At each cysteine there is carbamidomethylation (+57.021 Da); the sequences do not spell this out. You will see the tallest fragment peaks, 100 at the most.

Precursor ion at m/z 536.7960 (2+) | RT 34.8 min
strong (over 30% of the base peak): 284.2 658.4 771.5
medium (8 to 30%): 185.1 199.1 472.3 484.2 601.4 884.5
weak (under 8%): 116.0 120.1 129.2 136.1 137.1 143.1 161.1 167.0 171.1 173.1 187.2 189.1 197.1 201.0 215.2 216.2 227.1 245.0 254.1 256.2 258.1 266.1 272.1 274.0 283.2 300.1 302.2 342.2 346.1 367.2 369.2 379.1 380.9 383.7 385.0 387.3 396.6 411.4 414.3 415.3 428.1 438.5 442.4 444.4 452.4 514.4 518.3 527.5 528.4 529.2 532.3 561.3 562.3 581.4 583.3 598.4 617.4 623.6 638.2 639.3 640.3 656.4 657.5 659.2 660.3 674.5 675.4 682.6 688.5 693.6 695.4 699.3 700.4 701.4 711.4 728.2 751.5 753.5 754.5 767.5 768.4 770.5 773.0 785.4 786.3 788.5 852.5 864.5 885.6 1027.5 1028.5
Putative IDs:
1. STIIGESISR(+10) - 99%
PTMs: a heavy SILAC label on R10; Elemental formula: C38[13C]6H79N9[15N]4O17; Calculated monoisotopic mass: 1071.5800 Da; Mass error: -2.3 ppm; Intensity explained: 59%; Species: Homo sapiens
Ions assigned: 185.1 (y1) | 272.1 (y2) | 658.4 (y6) | 771.5 (y7) | 884.5 (y8) | 189.1 (b2) | 302.2 (b3) | 415.3 (b4) | 640.3 (y6-18) | 484.2 (y9-18^2+) | 171.1 (b2-18) | 284.2 (b3-18) | 161.1 (a2) | 387.3 (a4) | 472.3 (y4 or b5) | 601.4 (y5 or b6) | 885.6 (y8 M+1)

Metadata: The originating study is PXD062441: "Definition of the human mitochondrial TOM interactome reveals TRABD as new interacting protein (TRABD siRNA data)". The sample derives from Homo sapiens. Sample conditions: strain: HEK293 Flp-In T-REx; material: whole cell lysate; medium: SILAC DMEM high glucose with 10% dialyzed FBS; time: 72 h after siRNA transfection; silac mix: TRABD siRNA versus non-targeting siRNA. Protein digestion was performed with trypsin. Peptides were fragmented with HCD and the spectra were recorded on Orbitrap Ascend. Expect fragment mass errors of up to 0.5 m/z.